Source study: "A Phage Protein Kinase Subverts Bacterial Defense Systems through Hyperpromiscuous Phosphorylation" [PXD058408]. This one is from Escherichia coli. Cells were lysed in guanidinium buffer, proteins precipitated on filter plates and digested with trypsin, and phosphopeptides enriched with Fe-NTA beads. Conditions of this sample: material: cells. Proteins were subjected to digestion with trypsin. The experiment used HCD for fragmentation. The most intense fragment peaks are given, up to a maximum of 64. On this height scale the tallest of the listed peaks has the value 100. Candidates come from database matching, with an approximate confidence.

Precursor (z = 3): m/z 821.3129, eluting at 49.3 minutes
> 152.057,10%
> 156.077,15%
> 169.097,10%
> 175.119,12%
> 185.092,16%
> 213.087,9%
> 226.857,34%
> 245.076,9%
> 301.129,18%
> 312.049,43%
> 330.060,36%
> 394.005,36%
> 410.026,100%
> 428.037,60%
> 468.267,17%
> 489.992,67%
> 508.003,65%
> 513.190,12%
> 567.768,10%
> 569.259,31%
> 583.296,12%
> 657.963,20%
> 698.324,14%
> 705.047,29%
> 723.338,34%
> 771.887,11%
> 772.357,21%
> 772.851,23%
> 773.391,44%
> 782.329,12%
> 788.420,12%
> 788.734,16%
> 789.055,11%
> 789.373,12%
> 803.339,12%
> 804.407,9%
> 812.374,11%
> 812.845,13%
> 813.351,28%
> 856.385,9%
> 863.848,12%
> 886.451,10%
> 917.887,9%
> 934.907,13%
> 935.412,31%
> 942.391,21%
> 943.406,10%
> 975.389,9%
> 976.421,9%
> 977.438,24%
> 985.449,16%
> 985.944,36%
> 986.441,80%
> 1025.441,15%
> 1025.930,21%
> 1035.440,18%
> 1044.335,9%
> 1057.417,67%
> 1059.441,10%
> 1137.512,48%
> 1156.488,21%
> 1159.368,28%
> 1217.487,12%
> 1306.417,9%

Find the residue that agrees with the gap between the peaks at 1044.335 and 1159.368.
The spacing of 115.033 matches aspartate (D), whose residue mass is 115.027.

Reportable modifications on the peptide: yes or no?
No modification to report.

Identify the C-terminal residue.
Histidine, H.

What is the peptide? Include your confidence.
DPNGEDGDDEDFVDEDDDGVRH
Match confidence: very strong, 99%
Other candidates: n/a

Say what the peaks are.
y1 (156.077) | a2 (185.092) | b2 (213.087) | y4 (468.267) | b5 (513.190) | y5 (583.296) | y6 (698.324) | y7 (813.351) | y8 (942.391) | b10 (1044.335) | y9 (1057.417) | y10 (1156.488) | b11 (1159.368)